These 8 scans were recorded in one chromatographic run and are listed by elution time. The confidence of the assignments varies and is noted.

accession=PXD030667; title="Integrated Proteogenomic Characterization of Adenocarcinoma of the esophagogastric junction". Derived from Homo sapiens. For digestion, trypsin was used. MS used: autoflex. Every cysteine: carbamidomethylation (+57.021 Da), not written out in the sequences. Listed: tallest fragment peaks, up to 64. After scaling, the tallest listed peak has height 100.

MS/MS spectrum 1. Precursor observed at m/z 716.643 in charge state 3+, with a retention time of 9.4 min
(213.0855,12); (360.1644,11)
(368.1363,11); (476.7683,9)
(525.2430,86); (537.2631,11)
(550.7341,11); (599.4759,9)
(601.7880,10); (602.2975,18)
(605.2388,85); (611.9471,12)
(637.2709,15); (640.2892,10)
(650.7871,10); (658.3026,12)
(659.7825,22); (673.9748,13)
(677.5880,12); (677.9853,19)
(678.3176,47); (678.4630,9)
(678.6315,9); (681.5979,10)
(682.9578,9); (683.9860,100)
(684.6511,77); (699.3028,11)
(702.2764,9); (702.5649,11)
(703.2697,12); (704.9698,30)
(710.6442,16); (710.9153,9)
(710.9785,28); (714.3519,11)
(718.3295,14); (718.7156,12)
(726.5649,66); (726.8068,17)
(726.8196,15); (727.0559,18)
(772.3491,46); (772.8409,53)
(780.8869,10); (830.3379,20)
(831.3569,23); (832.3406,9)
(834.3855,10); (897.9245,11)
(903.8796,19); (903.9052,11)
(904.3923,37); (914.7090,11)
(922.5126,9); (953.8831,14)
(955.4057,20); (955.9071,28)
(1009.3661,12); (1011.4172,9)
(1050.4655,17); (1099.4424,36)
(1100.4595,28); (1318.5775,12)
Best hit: THNHDPQPGDPNSRPSS(+79.97)PK
Probability: 45%
Competing matches: THNHDPQPGDPNSRPS(+79.97)SPK (confidence 15%); THNHDPQPGDPNS(+79.97)RPSSPK (confidence 5%)
The fragments leave the site open.
Precursor neutral mass: 2146.907 Da
What each peak is (first sequence): 525.2430 y9 2+, 1318.5775 y12, 659.7825 y12 2+, 772.3491 y14 2+, 955.4057 y17 2+, 637.2709 y17 3+, 682.9578 y18 3+, 605.2388 b5, 830.3379 b7, 1099.4424 b10, 699.3028 b13 2+, 650.7871 y12-H2O 2+, 780.8869 y15-H3PO4 2+, 903.9052 b17-H3PO4 2+, 683.9860 parent-H3PO4 3+, 710.6442 parent-H2O 3+, 710.9785 parent-NH3 3+, 955.9071 y17 2+ M+1

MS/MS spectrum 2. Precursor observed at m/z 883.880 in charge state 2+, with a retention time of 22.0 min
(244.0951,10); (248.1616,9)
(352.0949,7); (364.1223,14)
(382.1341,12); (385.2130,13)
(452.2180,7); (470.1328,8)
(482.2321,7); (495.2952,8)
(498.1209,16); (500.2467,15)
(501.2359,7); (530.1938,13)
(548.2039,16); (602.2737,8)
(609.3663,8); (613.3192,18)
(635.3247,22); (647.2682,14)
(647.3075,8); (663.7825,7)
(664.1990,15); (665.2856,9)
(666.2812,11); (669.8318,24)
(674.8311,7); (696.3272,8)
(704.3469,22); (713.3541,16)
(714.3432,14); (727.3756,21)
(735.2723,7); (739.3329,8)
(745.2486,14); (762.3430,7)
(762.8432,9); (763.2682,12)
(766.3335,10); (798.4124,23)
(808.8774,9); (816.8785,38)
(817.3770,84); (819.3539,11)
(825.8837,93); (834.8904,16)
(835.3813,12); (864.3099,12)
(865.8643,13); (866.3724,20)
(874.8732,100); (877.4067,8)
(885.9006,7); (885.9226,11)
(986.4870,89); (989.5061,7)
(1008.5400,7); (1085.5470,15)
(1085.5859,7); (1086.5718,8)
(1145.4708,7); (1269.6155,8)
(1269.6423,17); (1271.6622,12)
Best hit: ENSS(+79.97)PSVTSANLDHTK
Probability: 95%
Competing matches: ENS(+79.97)SPSVTSANLDHTK (confidence 5%)
The fragments leave the site open.
Calculated monoisotopic mass: 1765.7520 Da
Species: Homo sapiens
Precursor neutral mass: 1765.745 Da
Stretches of unproven order: S3-S4, P5-S6, T8-S9, T15-K16
What each peak is (first sequence): 248.1616 y2, 385.2130 y3, 500.2467 y4, 613.3192 y5, 727.3756 y6, 798.4124 y7, 986.4870 y9, 1085.5470 y10, 1269.6423 y12, 635.3247 y12 2+, 762.3430 y14 2+, 819.3539 y15 2+, 244.0951 b2, 498.1209 b4, 482.2321 y4-H2O, 669.8318 y13-H3PO4 2+, 713.3541 y14-H3PO4 2+, 664.1990 b6-H2O, 763.2682 b7-H2O, 864.3099 b8-H2O, 834.8904 parent-H3PO4 2+, 874.8732 parent-H2O 2+, 762.8432 y14 2+ M+1

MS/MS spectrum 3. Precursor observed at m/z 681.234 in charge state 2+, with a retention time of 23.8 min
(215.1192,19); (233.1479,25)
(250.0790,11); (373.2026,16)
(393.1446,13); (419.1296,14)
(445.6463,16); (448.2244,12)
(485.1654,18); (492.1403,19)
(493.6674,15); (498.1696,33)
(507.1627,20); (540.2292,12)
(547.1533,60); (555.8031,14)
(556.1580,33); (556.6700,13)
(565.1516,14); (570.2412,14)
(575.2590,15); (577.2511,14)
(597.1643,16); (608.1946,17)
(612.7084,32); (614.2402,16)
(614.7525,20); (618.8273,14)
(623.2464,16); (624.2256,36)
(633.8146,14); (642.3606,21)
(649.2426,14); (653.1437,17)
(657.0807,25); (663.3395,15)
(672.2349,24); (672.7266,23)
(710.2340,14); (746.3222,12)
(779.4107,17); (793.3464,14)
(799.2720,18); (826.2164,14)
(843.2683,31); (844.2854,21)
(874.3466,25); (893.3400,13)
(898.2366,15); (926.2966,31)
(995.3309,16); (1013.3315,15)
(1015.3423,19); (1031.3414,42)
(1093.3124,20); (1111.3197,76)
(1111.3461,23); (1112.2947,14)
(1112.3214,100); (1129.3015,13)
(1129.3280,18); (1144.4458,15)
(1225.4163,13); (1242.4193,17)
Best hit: GAGGEGS(+79.97)DDDTSLT
Probability: 60%
Competing matches: none in contention
Precursor neutral mass: 1360.453 Da
What each peak is: 233.1479 y2, 826.2164 b9, 1129.3280 b12, 1242.4193 b13, 843.2683 b10-H3PO4, 1031.3414 b12-H3PO4, 1111.3197 b12-H2O, 1144.4458 b13-H3PO4, 672.2349 parent-H2O 2+, 672.7266 parent-NH3 2+, 1112.3214 b12-H2O M+1

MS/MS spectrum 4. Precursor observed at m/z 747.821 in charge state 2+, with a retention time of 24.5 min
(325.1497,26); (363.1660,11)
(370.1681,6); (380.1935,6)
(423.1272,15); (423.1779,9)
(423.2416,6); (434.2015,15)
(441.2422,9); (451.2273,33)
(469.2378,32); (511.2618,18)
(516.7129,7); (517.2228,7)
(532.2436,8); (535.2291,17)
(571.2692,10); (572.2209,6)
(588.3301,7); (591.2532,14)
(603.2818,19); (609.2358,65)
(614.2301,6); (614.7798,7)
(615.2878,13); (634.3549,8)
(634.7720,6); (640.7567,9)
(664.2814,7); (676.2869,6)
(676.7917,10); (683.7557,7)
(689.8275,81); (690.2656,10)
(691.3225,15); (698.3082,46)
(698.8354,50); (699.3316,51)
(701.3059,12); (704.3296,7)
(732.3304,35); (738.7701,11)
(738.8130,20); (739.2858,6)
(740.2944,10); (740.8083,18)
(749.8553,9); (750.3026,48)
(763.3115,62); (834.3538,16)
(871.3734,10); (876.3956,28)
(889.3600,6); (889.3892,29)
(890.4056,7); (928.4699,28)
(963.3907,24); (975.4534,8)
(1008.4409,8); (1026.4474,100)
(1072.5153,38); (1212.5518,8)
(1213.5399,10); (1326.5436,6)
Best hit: PASS(+79.97)PVICAGGQDR
Probability: 95%
Competing matches: none in contention
Calculated monoisotopic mass: 1493.6334 Da
Species: Homo sapiens
Precursor neutral mass: 1493.627 Da
Stretches of unproven order: P1-A2, S3-S4, P5-V6, G10-R14
What each peak is: 532.2436 y5, 603.2818 y6, 763.3115 y7, 876.3956 y8, 1072.5153 y10, 1326.5436 y12, 423.1272 b4, 732.3304 b7, 963.3907 b9, 571.2692 y11-H3PO4 2+, 325.1497 b4-H3PO4, 634.3549 b7-H3PO4, 704.3296 a7, 698.8354 parent-H3PO4 2+, 738.8130 parent-H2O 2+, 699.3316 parent-H3PO4 2+ M+1

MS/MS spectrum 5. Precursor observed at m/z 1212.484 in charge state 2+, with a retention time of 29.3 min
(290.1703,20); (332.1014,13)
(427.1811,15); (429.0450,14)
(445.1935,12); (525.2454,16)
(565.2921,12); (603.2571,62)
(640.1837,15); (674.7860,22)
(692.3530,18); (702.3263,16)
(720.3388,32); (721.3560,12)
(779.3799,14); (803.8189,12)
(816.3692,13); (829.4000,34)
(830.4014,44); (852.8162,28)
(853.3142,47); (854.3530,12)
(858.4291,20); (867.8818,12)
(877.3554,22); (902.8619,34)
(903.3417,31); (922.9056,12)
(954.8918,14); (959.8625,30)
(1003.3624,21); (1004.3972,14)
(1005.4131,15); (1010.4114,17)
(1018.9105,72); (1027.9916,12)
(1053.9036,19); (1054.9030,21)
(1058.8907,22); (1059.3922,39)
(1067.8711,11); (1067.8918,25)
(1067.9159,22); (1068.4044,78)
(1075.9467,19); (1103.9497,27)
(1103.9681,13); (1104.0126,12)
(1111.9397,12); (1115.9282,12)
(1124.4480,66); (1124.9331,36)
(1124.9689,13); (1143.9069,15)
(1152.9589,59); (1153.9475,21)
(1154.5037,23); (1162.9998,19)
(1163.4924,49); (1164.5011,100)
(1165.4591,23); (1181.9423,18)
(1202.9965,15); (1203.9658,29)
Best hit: AVQQHQHGYDS(+79.97)DEEVDSELGT
Probability: 90%
Competing matches: none in contention
Calculated monoisotopic mass: 2422.9551 Da
Species: Homo sapiens
Precursor neutral mass: 2422.953 Da
Stretches of unproven order: A1-Q6, G8-D10, S11-E14, V15-D16
What each peak is: 290.1703 y3, 720.3388 y7, 692.3530 b6, 829.4000 b7, 1164.5011 b10, 852.8162 b14 2+, 959.8625 b16 2+, 1003.3624 b17 2+, 1067.8918 b18 2+, 1124.4480 b19 2+, 1152.9589 b20 2+, 603.2571 y6-H2O, 702.3263 y7-H2O, 1054.9030 y18-NH3 2+, 674.7860 b12-H3PO4 2+, 803.8189 b14-H3PO4 2+, 1018.9105 b18-H3PO4 2+, 1058.8907 b18-H2O 2+, 1059.3922 b18-NH3 2+, 1115.9282 b19-NH3 2+, 1103.9681 b20-H3PO4 2+, 1163.4924 parent-H3PO4 2+, 1203.9658 parent-NH3 2+, 445.1935 DSEL internal, 853.3142 b14 2+ M+1

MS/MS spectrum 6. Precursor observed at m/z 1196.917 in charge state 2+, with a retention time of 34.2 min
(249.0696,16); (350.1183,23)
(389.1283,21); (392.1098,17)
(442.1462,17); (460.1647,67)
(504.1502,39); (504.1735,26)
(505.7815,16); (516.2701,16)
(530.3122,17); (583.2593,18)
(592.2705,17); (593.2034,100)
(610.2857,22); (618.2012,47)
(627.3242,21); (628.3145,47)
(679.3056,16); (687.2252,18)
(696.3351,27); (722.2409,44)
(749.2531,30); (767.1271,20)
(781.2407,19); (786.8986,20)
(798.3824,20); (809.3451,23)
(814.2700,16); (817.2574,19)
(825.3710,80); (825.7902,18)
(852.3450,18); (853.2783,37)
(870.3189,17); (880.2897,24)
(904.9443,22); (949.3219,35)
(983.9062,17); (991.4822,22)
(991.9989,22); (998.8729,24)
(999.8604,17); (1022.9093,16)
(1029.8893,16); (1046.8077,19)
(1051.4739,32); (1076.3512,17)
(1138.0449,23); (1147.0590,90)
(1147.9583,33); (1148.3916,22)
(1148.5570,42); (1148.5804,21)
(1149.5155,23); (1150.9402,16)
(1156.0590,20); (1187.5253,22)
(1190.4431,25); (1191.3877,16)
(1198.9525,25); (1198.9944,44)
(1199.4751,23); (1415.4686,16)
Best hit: AGEQQLS(+79.97)EPEDM(+15.99)EMEAGDTDD
Probability: 90%
Competing matches: none in contention
Calculated monoisotopic mass: 2391.8244 Da
Species: Homo sapiens
Precursor neutral mass: 2391.819 Da
Stretches of unproven order: A1-E13, A16-D18
What each peak is: 249.0696 y2, 350.1183 y3, 593.2034 y6, 722.2409 y7, 853.2783 y8, 504.1502 y5-H2O, 610.2857 b6-NH3, 696.3351 b7-H3PO4, 825.3710 b8-H3PO4, 1051.4739 b10-H3PO4, 389.1283 GDTD internal, 392.1098 EDM(+15.99) internal, 618.2012 PEDM(+15.99)E internal

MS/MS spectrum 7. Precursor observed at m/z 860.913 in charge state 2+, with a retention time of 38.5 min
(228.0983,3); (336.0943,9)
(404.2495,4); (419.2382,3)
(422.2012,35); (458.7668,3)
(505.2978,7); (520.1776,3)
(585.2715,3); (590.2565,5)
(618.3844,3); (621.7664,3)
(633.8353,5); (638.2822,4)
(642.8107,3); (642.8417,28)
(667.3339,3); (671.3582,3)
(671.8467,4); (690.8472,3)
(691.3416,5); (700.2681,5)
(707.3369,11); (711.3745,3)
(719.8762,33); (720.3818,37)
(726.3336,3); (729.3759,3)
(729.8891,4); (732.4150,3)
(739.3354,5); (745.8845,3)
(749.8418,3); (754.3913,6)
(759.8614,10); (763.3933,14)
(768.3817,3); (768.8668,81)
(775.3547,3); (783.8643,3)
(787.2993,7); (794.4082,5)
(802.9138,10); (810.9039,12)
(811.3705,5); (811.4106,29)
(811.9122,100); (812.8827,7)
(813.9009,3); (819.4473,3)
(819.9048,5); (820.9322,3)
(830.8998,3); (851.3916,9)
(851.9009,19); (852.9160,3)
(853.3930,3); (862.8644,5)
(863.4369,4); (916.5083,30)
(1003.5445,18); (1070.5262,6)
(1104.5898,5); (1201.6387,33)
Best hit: PSPGT(+79.97)PTSPSNLTSGLK
Probability: 99%
Competing matches: none in contention
Calculated monoisotopic mass: 1719.8080 Da
Species: Homo sapiens
Precursor neutral mass: 1719.811 Da
Stretches of unproven order: P1-S2, P3-T5, S14-K17
What each peak is: 404.2495 y4, 505.2978 y5, 618.3844 y6, 732.4150 y7, 819.4473 y8, 916.5083 y9, 1003.5445 y10, 1104.5898 y11, 1201.6387 y12, 768.8668 y15 2+, 520.1776 b5, 642.8417 y13-H3PO4 2+, 671.3582 y14-H3PO4 2+, 719.8762 y15-H3PO4 2+, 759.8614 y15-H2O 2+, 763.3933 y16-H3PO4 2+, 422.2012 b5-H3PO4, 700.2681 b7-H2O, 707.3369 b8-H3PO4, 787.2993 b8-H2O, 811.9122 parent-H3PO4 2+, 851.9009 parent-H2O 2+, 336.0943 PGT(+79.97) internal, 720.3818 y15-H3PO4 2+ M+1

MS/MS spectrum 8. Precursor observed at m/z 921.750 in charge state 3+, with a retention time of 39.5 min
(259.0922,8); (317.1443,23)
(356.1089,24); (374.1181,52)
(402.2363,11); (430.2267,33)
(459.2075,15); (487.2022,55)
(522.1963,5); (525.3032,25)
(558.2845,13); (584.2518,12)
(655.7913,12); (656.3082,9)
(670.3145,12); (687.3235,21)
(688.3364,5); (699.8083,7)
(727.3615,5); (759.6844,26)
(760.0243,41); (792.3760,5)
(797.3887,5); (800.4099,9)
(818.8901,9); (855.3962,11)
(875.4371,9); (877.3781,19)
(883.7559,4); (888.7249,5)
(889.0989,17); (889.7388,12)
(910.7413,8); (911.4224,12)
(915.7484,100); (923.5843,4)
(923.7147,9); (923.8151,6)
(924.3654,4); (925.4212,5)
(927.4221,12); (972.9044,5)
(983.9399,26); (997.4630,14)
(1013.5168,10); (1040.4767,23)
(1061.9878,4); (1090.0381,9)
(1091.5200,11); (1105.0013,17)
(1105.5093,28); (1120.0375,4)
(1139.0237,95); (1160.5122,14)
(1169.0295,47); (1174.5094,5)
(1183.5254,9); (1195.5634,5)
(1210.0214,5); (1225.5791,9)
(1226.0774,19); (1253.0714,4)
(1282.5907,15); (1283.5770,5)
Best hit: EEDLPGEEDLPEVKPKS(+79.97)EEEGSLK
Probability: 50%
Competing matches: EEDLPGEEDLPEVKPKSEEEGS(+79.97)LK (confidence 40%)
The fragments leave the site open.
Species: Homo sapiens
Precursor neutral mass: 2762.228 Da
What each peak is (first sequence): 1183.5254 y10, 656.3082 y11 2+, 818.8901 y14 2+, 875.4371 y15 2+, 997.4630 y17 2+, 1061.9878 y18 2+, 1139.0237 y20 2+, 1195.5634 y21 2+, 1253.0714 y22 2+, 259.0922 b2, 374.1181 b3, 487.2022 b4, 584.2518 b5, 1090.0381 y20-H3PO4 2+, 356.1089 b3-H2O, 459.2075 a4, 889.0989 parent-H3PO4 3+, 915.7484 parent-H2O 3+, 522.1963 PKS(+79.97)E internal